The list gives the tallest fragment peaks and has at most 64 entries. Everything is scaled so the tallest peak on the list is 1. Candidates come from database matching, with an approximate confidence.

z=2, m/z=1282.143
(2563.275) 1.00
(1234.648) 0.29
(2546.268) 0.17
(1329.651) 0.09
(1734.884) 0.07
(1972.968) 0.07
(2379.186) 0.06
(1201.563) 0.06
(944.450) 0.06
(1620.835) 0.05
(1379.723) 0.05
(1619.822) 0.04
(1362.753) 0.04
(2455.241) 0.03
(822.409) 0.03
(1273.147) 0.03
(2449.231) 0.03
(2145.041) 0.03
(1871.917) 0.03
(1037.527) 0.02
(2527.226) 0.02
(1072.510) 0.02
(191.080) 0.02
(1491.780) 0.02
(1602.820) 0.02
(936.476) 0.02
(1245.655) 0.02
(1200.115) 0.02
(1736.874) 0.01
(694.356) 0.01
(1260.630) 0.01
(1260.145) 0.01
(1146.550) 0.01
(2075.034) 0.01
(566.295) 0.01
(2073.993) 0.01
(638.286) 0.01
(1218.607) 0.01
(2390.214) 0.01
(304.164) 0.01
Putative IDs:
* IASFATTHDQEKPTTLQQYVER (prob. 99%)
PTMs: none
Elemental formula: C112H175N31O38
Theoretical neutral mass: 2562.2714 Da
Matched intensity: 83%
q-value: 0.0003
From protein: Chaperone protein HtpG (htpG, A0ABY3Z9B6)
Protein positions: 414-435
Species: Streptomyces rimosus
Precursor neutral mass: 2562.271 Da
Residues whose order the peaks leave open: I1-A2, P13-L16, Y19-V20, E21-R22
Peak identities: [(304.164, "y2"), (566.295, "y4"), (694.356, "y5"), (822.409, "y6"), (936.476, "y15^2"), (944.450, "b9"), (1037.527, "y17^2"), (1072.510, "b10"), (1146.550, "y19^2"), (1201.563, "b11"), (1234.648, "y10"), (1273.147, "precursor-18^2"), (1329.651, "b12"), (1362.753, "y11"), (1491.780, "y12"), (1602.820, "y13-17"), (1619.822, "y13"), (1620.835, "y13 M+1"), (1734.884, "y14"), (1871.917, "y15"), (1972.968, "y16"), (2073.993, "y17"), (2145.041, "y18"), (2379.186, "y20"), (2563.275, "precursor")]

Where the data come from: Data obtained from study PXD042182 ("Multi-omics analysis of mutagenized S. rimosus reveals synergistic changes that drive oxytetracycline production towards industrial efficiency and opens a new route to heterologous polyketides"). Sample from Streptomyces rimosus subsp. rimosus. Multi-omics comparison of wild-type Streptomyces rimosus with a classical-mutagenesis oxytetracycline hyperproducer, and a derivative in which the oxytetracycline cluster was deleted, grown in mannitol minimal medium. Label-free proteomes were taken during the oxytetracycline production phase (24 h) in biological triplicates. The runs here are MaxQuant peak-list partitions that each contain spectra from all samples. Sample details: material: cells. Protease for the digest: trypsin. Note that the instrument was Q Exactive HF. Fragment m/z values are singly charged equivalents where a charge could be assigned, and as recorded otherwise.